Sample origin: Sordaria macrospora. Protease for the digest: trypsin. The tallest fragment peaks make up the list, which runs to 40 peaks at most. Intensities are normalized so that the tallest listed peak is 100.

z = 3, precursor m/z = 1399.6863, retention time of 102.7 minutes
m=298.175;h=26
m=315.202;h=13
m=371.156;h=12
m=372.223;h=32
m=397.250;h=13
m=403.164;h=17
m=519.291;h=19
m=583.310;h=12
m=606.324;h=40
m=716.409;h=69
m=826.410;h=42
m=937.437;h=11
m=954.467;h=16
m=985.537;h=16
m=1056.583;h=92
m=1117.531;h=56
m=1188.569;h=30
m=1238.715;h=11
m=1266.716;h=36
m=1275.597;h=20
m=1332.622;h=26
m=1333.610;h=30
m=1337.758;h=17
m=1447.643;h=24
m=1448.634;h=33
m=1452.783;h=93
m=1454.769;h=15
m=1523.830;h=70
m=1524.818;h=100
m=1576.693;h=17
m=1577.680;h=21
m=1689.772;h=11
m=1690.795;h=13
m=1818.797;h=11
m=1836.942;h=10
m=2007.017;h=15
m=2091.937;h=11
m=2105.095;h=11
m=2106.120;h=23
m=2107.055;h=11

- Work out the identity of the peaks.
  315.20 [y3], 372.22 [y4], 519.29 [y5], 606.32 [y6], 826.41 [y8], 954.47 [y9], 1117.53 [y10], 1188.57 [y11], 1275.60 [y12], 1332.62 [y13], 1447.64 [y14], 1576.69 [y15], 1689.77 [y16], 2091.94 [y19], 298.18 [b3], 716.41 [b6], 985.54 [b9], 1056.58 [b10], 1266.72 [b12], 1337.76 [b13], 1452.78 [b14], 1523.83 [b15], 1836.94 [b18], 2106.12 [b21], 937.44 [y9-NH3], 371.16 [internal DAPS], 403.16 [internal C(+57.02)LE], 583.31 [internal PSEGLV], 1448.63 [y14 13C]

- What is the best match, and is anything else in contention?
  (+42.01)-AAIVYRPATAPIADAPSEGLVC(+57.02)LELEDGSAYQGYSFGAPK (99%)

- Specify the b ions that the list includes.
  b3, b6, b9, b10, b12, b13, b14, b15, b18 and b21.

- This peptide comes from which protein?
  Pyrimidine-specific carbamoyl phosphate synthase-aspartate carbamoyl transferase (SMACR_00930, A0A8S8ZWV7), residues 2 to 41.

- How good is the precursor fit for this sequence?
  A theoretical m/z of 1399.6877 puts the error at -1.0 ppm.

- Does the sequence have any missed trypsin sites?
  Zero missed sites.